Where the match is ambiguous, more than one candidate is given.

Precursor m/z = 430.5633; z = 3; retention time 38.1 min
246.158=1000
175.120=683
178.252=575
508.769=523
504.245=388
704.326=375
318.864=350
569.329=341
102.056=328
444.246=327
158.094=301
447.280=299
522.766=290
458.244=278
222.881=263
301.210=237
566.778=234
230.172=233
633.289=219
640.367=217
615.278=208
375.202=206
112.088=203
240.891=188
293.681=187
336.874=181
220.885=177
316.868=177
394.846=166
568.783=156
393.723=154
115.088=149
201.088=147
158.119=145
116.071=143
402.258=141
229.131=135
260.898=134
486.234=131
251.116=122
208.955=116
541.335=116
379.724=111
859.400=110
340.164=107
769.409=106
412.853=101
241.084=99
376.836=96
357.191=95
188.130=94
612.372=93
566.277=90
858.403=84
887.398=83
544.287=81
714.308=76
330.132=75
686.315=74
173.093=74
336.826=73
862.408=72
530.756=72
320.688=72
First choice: (tmt)-AERAEEEAR, probability 99%
Mods: a TMT 6/10/11-plex tag on the N-terminus
Formula: C49[13C]4H89N16[15N]O20
Theoretical neutral mass: 1288.6574 Da
Error: +8.2 ppm
Matched intensity: 54%
Species: Desulfitobacterium hafniense
Fragment assignments: 102.056 [imm E] | 112.088 [imm R-NH3] | 158.094 [y_1-NH3] | 173.093 [internal AE-CO] | 175.120 [y_1] | 201.088 [internal AE] | 229.131 [y_2-NH3] | 230.172 [cleaved tag] | 246.158 [y_2] | 293.681 [b_3^2] | 301.210 [b_1] | 320.688 [b_4-NH3^2] | 330.132 [internal AEE] | 357.191 [y_3-H2O] | 375.202 [y_3] | 393.723 [b_5^2] | 402.258 [a_2] | 458.244 [b_6^2] | 486.234 [y_4-H2O] | 504.245 [y_4] | 522.766 [b_7^2] | 569.329 [b_3-NH3] | 615.278 [y_5-H2O] | 633.289 [y_5] | 640.367 [b_4-NH3] | 686.315 [y_6-H2O] | 704.326 [y_6] | 769.409 [b_5-NH3]

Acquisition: The sample material stems from Desulfitobacterium hafniense DCB-2. Experimental condition: strain: DCB-2; material: cells; extract: OFF-Gel peptide fraction; fraction: 02. Proteins were cut into peptides with trypsin. Acquisition details: instrument Orbitrap Fusion Lumos, fragmentation HCD.